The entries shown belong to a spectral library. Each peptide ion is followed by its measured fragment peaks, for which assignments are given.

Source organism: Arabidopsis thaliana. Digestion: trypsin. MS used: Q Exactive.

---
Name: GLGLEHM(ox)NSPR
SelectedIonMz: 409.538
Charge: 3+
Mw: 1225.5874
peaks:
  - {x: 120.082, y: 24.4}
  - {x: 129.103, y: 38.7}
  - {x: 130.087, y: 6.1}
  - {x: 136.076, y: 12.6}
  - {x: 143.119, y: 100.0, assignment: "a2"}
  - {x: 147.113, y: 10.2}
  - {x: 171.113, y: 22.5, assignment: "b2"}
  - {x: 173.129, y: 6.6}
  - {x: 175.120, y: 24.5, assignment: "y1"}
  - {x: 185.166, y: 17.9}
  - {x: 201.124, y: 6.1}
  - {x: 213.135, y: 9.9}
  - {x: 221.104, y: 6.6}
  - {x: 247.109, y: 7.4}
  - {x: 249.099, y: 6.0}
  - {x: 249.124, y: 8.3}
  - {x: 251.151, y: 5.5}
  - {x: 265.119, y: 10.6}
  - {x: 267.109, y: 5.9}
  - {x: 272.173, y: 7.9, assignment: "y2"}
  - {x: 288.204, y: 10.7}
  - {x: 347.177, y: 21.9, assignment: "y6-CH4SO^2"}
  - {x: 359.203, y: 7.7, assignment: "y3"}
  - {x: 379.174, y: 13.3, assignment: "y6^2"}
  - {x: 399.716, y: 5.6}
  - {x: 402.693, y: 5.7}
  - {x: 425.265, y: 17.5}
  - {x: 434.691, y: 10.3, assignment: "y7-H2O^2"}
  - {x: 437.215, y: 7.7, assignment: "int GLEH"}
  - {x: 473.249, y: 17.7, assignment: "y4"}
  - {x: 496.752, y: 28.5, assignment: "y9-CH4SO^2"}
  - {x: 524.332, y: 11.1}
  - {x: 528.752, y: 16.2, assignment: "y9^2"}
  - {x: 539.258, y: 6.8}
  - {x: 556.285, y: 31.8, assignment: "y5-CH4SO"}
  - {x: 567.260, y: 10.0}
  - {x: 620.283, y: 9.5, assignment: "y5"}
  - {x: 693.348, y: 17.4, assignment: "y6-CH4SO"}
  - {x: 757.345, y: 7.7, assignment: "y6"}
  - {x: 822.386, y: 9.6, assignment: "y7-CH4SO"}
Confidence: almost certain